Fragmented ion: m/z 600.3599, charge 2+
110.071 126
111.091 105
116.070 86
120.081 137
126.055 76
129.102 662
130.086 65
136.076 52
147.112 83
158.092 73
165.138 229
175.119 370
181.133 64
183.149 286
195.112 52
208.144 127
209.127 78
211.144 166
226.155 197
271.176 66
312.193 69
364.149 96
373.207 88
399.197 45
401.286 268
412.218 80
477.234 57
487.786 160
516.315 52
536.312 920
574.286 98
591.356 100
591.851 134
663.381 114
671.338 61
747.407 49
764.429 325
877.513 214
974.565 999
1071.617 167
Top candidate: KPPLTFDIIR
Est. probability: 99%
Other possibilities: nothing close
PTMs: none | Molecular formula: C57H94N14O14 | Calculated mass: 1198.7074 Da | Precursor mass error: -1.8 ppm | Intensity explained: 76% | Bond coverage: 8 of 9 | Protein: Protein polybromo-1 (PBRM1, Q86U86) | Protein positions: 817-826 | Neutral mass: 1198.705 Da | Order taken from the database: none
Identified fragments: imm. F (120.081), y1-17 (158.092), y1 (175.119), int(PL-28) (183.149), int(PP) (195.112), b2-18 (208.144), b2-17 (209.127), int(PL) (211.144), b2 (226.155), y2-17 (271.176), int(PLT) (312.193), int(TFD) (364.149), y3 (401.286), int(LTFD) (477.234), y8^2 (487.786), y4 (516.315), y9^2 (536.312), int(PLTFD) (574.286), precursor-18^2 (591.356), precursor-17^2 (591.851), y5 (663.381), int(PPLTFD) (671.338), y6-17 (747.407), y6 (764.429), y7 (877.513), y8 (974.565), y9 (1071.617)

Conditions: The sample originates from Homo sapiens. PBAF (expressed in Expi293F cells) mixed 1:1 with acetylated nucleosome plus ADP-BeF3, cross-linked with DSS, acetone precipitated, reduced, alkylated, trypsin digested, C18 desalted; EASY-nLC, Q Exactive DDA, pLink2 analysis. Sample conditions: strain: Expi293F; material: purified recombinant PBAF complex bound to acetylated nucleosome; treatment: DSS cross-linking with ADP-BeF3. The proteins underwent trypsin digestion. Fragmentation: HCD; instrument: Q Exactive.